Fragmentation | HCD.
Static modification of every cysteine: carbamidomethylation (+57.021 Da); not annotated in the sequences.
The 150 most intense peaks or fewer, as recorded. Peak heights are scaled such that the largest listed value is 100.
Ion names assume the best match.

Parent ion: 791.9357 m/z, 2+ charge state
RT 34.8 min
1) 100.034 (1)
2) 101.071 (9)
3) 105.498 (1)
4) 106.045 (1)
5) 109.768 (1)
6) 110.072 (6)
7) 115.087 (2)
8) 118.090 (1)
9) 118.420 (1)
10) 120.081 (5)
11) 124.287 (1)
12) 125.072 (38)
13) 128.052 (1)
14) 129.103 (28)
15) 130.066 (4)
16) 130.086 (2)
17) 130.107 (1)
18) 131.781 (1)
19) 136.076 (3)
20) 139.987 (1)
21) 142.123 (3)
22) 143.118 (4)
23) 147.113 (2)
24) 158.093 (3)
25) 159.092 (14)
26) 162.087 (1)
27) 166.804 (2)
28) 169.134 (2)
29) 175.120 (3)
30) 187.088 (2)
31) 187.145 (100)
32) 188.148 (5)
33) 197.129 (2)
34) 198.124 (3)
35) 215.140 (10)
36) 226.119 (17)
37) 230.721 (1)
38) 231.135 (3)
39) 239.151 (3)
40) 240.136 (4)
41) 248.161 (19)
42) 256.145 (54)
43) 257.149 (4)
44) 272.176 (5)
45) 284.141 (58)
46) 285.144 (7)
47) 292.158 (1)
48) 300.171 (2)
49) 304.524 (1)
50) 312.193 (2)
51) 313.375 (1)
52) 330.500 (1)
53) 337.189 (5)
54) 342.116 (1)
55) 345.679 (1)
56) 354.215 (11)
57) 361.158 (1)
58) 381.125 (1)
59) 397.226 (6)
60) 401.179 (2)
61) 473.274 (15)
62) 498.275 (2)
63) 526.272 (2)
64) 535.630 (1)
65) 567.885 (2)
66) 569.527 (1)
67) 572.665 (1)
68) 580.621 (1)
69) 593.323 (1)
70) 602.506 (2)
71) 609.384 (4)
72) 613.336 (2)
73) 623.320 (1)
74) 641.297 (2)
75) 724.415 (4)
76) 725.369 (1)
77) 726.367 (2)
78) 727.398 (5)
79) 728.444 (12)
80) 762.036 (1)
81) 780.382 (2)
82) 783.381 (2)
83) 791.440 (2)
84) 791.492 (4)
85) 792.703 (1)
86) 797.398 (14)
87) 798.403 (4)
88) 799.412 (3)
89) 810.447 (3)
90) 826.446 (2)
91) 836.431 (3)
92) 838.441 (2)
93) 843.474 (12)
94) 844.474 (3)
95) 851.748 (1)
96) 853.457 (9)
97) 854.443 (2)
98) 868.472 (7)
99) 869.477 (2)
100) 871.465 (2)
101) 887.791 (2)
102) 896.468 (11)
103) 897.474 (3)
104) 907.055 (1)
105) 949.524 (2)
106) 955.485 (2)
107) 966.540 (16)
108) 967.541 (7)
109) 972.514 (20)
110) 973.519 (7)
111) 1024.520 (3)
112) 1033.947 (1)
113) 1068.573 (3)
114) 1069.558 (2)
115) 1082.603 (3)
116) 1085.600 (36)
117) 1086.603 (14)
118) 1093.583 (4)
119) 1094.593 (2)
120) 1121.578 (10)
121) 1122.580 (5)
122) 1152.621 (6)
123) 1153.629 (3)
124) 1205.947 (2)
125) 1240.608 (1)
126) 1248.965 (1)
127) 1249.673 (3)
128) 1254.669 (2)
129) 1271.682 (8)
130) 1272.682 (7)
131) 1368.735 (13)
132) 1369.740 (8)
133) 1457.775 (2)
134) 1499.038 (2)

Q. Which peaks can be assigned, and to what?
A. 248.161 = y2, 473.274 = y4, 728.444 = y6, 843.474 = y7, 972.514 = y8, 1085.600 = y9, 1271.682 = y10, 1368.735 = y11, 215.140 = b2, 312.193 = b3, 498.275 = b4, 231.135 = y2-NH3, 826.446 = y7-NH3, 955.485 = y8-NH3, 1068.573 = y9-NH3, 197.129 = b2-H2O, 1093.583 = b9-NH3, 187.145 = a2, 354.215 = int. PQK, 397.226 = int. IPW, 401.179 = int. EDR, 526.272 = int. PWLE, 641.297 = int. PWLED, 797.398 = int. PWLEDR, 101.071 = immonium Q, 159.092 = immonium W, 188.148 = a2 iso1, 798.403 = int. PWLEDR iso1, 799.412 = int. PWLEDR iso2, 844.474 = y7 iso1, 973.519 = y8 iso1, 1086.603 = y9 iso1, 1094.593 = b9-NH3 iso1, 1272.682 = y10 iso1, 1369.740 = y11 iso1

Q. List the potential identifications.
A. TIPWLEDRVPQKT (prob. 0.99)

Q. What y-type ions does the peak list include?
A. y2, y4, y6, y7, y8, y9, y10 and y11.

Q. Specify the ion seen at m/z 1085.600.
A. m/z 1085.600 is identified as y9, representing the last 9 residues (LEDRVPQKT), charge 1+.

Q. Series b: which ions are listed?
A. b2, b3 and b4.

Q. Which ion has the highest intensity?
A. m/z 187.145: a2, the first 2 residues (TI), charge 1+, minus CO.